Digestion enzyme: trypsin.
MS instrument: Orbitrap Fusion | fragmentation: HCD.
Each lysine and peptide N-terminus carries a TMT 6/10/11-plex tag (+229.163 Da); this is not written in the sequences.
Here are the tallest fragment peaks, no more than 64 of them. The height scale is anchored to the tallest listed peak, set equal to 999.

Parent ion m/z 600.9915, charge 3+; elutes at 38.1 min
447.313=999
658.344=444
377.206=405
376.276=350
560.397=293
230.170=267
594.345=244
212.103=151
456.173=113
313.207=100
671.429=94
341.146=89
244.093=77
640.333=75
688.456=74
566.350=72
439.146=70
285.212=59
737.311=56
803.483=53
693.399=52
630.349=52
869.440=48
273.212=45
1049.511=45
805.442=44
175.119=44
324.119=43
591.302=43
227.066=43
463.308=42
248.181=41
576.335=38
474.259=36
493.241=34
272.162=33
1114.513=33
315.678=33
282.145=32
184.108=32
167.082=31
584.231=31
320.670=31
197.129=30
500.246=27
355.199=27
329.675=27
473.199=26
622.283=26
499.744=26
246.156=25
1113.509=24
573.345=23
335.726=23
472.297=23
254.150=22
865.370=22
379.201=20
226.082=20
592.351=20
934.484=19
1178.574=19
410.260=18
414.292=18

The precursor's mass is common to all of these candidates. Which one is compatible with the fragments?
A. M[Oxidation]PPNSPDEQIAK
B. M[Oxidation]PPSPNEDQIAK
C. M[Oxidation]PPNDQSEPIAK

The answer is B, M[Oxidation]PPSPNEDQIAK. Match counts for b and y ions: 8 for A, 10 for B and 5 for C.

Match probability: 0.99
Assigned peaks: 376.276 = y1 +K; 447.313 = y2 +A; 560.397 = y3 +I; 688.456 = y4 +Q; 803.483 = y5 +D; 377.206 = b1 +M[Oxidation]; 474.259 = b2 +P; 658.344 = b4 +PS; 869.440 = b6 +PN; 1113.509 = b8 +ED; 671.429 = y4-NH3; 410.260 = b2-CH4SO; 594.345 = b4-CH4SO; 640.333 = b4-H2O; 805.442 = b6-CH4SO; 934.484 = b7-CH4SO; 1049.511 = b8-CH4SO; 630.349 = a4; 184.108 = int. PN-CO; 212.103 = int. PN; 226.082 = int. NE-H2O; 244.093 = int. NE; 282.145 = int. PPS; 341.146 = int. PNE; 379.201 = int. PPSP; 456.173 = int. PNED; 493.241 = int. PPSPN; 584.231 = int. PNEDQ; 622.283 = int. PPSPNE; 230.170 = cleaved tag